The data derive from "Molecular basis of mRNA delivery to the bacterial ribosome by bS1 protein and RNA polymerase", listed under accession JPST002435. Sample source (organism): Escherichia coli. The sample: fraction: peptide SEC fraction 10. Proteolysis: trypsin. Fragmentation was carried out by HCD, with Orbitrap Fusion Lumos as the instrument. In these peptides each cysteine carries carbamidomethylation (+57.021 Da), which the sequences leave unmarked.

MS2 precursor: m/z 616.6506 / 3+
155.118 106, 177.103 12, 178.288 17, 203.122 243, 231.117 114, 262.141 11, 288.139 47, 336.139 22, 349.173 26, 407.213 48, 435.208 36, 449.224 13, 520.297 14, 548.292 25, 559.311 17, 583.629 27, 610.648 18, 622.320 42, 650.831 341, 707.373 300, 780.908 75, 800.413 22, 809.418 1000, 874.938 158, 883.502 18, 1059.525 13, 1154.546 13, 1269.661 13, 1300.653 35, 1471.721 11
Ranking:
* VMGFIGGTSDRPAPISDK - high
Formula: C80H130N22O26S; Calculated mass: 1846.9247 Da; Precursor error: +2.8 ppm; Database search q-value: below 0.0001; Protein: Transcription termination/antitermination protein NusG (nusG, P0AFG1); Measured neutral mass: 1846.930 Da
Ion assignments:
* 809.418 = y16++
* 650.831 = y13++
* 707.373 = y14++
* 203.122 = a2+
* 874.938 = y17++
* 231.117 = b2+
* 780.908 = y15++
* 407.213 = a4+
* 288.139 = b3+
* 622.320 = y12++
* 435.208 = b4+
* 1300.653 = y13+
* 583.629 = y17+++
* 349.173 = y3+
* 548.292 = b5+
* 336.139 = internal-MGF
* 800.413 = y16-H2O++
* 883.502 = y8+
* 610.648 = precursor-H2O+++
* 559.311 = y5+
* 520.297 = a5+
* 449.224 = internal-MGFI
* 262.141 = y2+